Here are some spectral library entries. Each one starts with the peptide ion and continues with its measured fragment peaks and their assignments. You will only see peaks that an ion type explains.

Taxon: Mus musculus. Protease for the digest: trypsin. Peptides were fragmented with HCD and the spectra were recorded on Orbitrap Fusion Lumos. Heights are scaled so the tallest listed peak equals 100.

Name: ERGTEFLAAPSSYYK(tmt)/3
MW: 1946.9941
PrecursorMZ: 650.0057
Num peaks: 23
120.081 28 Imm-F
136.075 32 Imm-Y
157.097 21 internal PS-CO
167.081 14 internal PS-H2O
185.092 14 internal PS
230.170 27 whole tag
254.113 25 internal PSS-H2O
269.124 7 b2-NH3
272.124 8 internal PSS
376.275 78 y1
539.339 100 y2
573.262 23 b5
692.335 9 a6
702.402 32 y3
720.331 51 b6
789.433 33 y4
805.420 19 a7
833.415 30 b7
858.452 6 y5-H2O
876.461 65 y5
886.448 9 b8-H2O
904.452 32 b8
973.517 30 y6
Posterior probability: 0.99